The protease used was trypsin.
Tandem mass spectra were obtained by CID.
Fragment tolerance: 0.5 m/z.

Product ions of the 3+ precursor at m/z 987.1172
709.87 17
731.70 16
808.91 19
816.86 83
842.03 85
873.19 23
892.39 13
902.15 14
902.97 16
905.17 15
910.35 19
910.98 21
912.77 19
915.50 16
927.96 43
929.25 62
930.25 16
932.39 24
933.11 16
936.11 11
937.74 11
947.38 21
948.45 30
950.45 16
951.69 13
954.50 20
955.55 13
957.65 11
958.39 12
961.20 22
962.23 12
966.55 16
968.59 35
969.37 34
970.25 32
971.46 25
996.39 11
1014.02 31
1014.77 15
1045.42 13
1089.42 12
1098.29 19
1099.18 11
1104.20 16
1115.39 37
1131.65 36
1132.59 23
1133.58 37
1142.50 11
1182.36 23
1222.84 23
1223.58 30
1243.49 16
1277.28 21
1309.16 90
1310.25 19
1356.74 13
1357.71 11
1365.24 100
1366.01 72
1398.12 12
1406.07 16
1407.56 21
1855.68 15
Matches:
- TQLGDC(cam)SGIGDPTHYGYSTGQPC(cam)VFIK picked at isotope +1 90%
Modified residues: carbamidomethylation on C6 and carbamidomethylation on C23; Chemical formula: C128H192N34O43S2; Theoretical neutral mass: 2957.3324 Da; Explained intensity: 19%; Cleavages seen: 7 of 26; Measured neutral mass: 2958.330 Da (M+1 peak); Order not shown by the fragments: T1-Q2, L3-D5, S7-I9, G10-D11, P12-Y15, G16-T19, G20-K27
Peaks accounted for:
709.87 17 <unknown>
731.70 16 <unknown>
808.91 19 <unknown>
816.86 83 <unknown>
842.03 85 <unknown>
873.19 23 <unknown>
892.39 13 <unknown>
902.15 14 <unknown>
902.97 16 <b17-H2O++>
905.17 15 <unknown>
910.35 19 <unknown>
910.98 21 <unknown>
912.77 19 <unknown>
915.50 16 <unknown>
927.96 43 <y16++>
929.25 62 <unknown>
930.25 16 <unknown>
932.39 24 <b9>
933.11 16 <unknown>
936.11 11 <unknown>
937.74 11 <unknown>
947.38 21 <unknown>
948.45 30 <y8>
950.45 16 <unknown>
951.69 13 <unknown>
954.50 20 <unknown>
955.55 13 <unknown>
957.65 11 <unknown>
958.39 12 <unknown>
961.20 22 <unknown>
962.23 12 <unknown>
966.55 16 <unknown>
968.59 35 <unknown>
969.37 34 <unknown>
970.25 32 <unknown>
971.46 25 <unknown>
996.39 11 <unknown>
1014.02 31 <y18++>
1014.77 15 <unknown>
1045.42 13 <unknown>
1089.42 12 <b21-H2O++>
1098.29 19 <unknown>
1099.18 11 <unknown>
1104.20 16 <unknown>
1115.39 37 <unknown>
1131.65 36 <unknown>
1132.59 23 <unknown>
1133.58 37 <unknown>
1142.50 11 <y21++>
1182.36 23 <unknown>
1222.84 23 <y22++>
1223.58 30 <unknown>
1243.49 16 <unknown>
1277.28 21 <unknown>
1309.16 90 <unknown>
1310.25 19 <unknown>
1356.74 13 <y12>
1357.71 11 <y12 isotope>
1365.24 100 <y25++>
1366.01 72 <unknown>
1398.12 12 <unknown>
1406.07 16 <unknown>
1407.56 21 <unknown>
1855.68 15 <unknown>